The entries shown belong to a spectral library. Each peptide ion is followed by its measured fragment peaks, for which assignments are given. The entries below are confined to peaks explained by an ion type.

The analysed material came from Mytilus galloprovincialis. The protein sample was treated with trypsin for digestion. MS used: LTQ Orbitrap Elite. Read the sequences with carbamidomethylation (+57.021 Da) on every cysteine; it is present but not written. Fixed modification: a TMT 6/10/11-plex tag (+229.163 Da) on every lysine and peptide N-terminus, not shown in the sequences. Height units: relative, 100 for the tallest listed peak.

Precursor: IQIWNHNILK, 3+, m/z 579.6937
- 110.072:100 immonium H
- 159.092:34 immonium W
- 200.140:4 int NI-CO
- 224.115:4 int NH-CO
- 228.135:3 int NI
- 230.171:54 tag ion
- 252.111:12 int NH
- 315.261:10 a1
- 343.256:21 b1
- 376.278:40 y1
- 443.319:5 a2
- 471.315:73 b2
- 489.362:40 y2
- 556.405:20 a3
- 559.805:3 b7-NH3++
- 568.315:2 b7++
- 584.400:47 b3
- 602.447:21 y3
- 699.463:4 y4-NH3
- 716.490:22 y4
- 742.485:7 a4
- 770.481:23 b4
- 853.548:3 y5
- 856.529:5 a5
- 884.523:35 b5
- 1004.553:7 b6-NH3
Est. probability: 0.99

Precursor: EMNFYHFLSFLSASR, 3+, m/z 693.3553
- 110.072:100 immonium H
- 120.081:67 immonium F
- 136.076:43 immonium Y
- 158.093:8 y1-NH3
- 175.120:11 y1
- 230.172:27 tag ion
- 235.109:7 int SF
- 261.161:8 int FL
- 359.214:7 b1
- 490.256:13 b2
- 576.304:13 a3
- 604.300:63 b3
- 723.374:26 a4
- 751.368:73 b4
- 767.409:16 y7
- 886.433:16 a5
- 914.432:35 b5
- 1027.555:17 y9
Est. probability: 0.99

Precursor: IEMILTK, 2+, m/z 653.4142
- 230.170:100 tag ion
- 315.259:24 a1
- 343.254:15 b1
- 374.173:4 int EMI
- 376.275:19 y1
- 444.302:8 a2
- 472.296:45 b2
- 477.323:19 y2
- 575.341:7 a3
- 590.407:22 y3
- 603.337:46 b3
- 688.425:11 a4
- 703.490:13 y4
- 716.420:28 b4
- 829.503:15 b5
- 834.526:6 y5
- 930.543:2 b6
- 963.570:9 y6
- 1305.814:9 precursor
Est. probability: 0.99

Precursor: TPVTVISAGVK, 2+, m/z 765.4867
- 230.170:100 tag ion
- 280.165:11 int PVT-H2O
- 298.176:23 int PVT
- 303.222:41 a1
- 331.217:45 b1
- 376.275:31 y1
- 397.244:13 int PVTV
- 475.343:6 y2
- 499.343:8 a3
- 510.324:2 int PVTVI
- 527.338:12 b3
- 532.364:21 y3
- 600.390:3 a4
- 603.401:16 y4
- 610.375:4 b4-H2O
- 628.386:26 b4
- 672.418:2 y5-H2O
- 690.433:33 y5
- 699.458:7 a5
- 709.437:3 b5-H2O
- 727.453:17 b5
- 803.516:20 y6
- 840.539:7 b6
- 902.584:10 y7
- 927.561:4 b7
- 980.588:2 b8-H2O
- 1003.633:7 y8
- 1199.756:15 y10
Est. probability: 0.99